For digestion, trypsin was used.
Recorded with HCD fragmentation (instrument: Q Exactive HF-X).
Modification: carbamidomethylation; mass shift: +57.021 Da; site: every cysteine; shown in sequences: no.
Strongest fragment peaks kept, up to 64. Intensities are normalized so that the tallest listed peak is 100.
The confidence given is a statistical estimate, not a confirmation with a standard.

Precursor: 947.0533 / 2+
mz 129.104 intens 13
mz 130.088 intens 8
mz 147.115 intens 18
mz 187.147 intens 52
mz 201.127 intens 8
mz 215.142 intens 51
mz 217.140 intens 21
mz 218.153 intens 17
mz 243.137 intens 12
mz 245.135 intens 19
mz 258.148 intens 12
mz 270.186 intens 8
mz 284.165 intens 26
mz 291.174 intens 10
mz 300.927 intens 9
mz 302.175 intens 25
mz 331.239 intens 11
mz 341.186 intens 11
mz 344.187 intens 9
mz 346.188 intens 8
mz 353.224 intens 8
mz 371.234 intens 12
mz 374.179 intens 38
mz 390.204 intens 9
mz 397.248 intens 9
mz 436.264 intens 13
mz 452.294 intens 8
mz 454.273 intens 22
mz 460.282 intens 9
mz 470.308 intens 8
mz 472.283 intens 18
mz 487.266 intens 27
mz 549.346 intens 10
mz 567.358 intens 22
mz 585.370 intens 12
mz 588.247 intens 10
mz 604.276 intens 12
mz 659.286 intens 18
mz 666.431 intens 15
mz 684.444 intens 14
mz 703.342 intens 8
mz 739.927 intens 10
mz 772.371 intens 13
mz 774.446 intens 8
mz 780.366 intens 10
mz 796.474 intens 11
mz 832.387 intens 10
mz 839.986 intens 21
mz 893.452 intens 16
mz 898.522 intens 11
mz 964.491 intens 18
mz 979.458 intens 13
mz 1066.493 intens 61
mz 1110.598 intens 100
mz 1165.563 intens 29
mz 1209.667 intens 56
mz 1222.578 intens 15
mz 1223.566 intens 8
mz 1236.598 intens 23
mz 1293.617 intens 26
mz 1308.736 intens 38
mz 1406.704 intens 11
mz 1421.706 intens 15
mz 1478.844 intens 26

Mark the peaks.
147.115 is y1, 218.153 is y2, 331.239 is y3, 460.282 is y4, 898.522 is y7, 1110.598 is y9, 1209.667 is y10, 1308.736 is y11, 1478.844 is y13, 739.927 is y13^2, 796.474 is y14^2, 839.986 is y15^2, 215.142 is b2, 302.175 is b3, 472.283 is b5, 585.370 is b6, 684.444 is b7, 129.104 is y1-18, 130.088 is y1-17, 201.127 is y2-17, 284.165 is b3-18, 397.248 is b4-18, 454.273 is b5-18, 567.358 is b6-18, 666.431 is b7-18, 187.147 is a2, 243.137 is int. EL, 258.148 is int. SLG, 270.186 is int. GLV, 341.186 is int. PDK, 371.234 is int. LSLG, 780.366 is int. PDKFYE

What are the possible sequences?
TLSLGLVVPDKFYELAK
Certainty: confident
Likely co-fragmented peptide: TLEEGQAVSFEVEEGNR (2+, m/z 947.46): 344.187 is b3, 346.188 is y3, 604.276 is y5, 703.342 is y6, 832.387 is y7, 979.458 is y8, 1066.493 is y9, 1165.563 is y10, 1236.598 is y11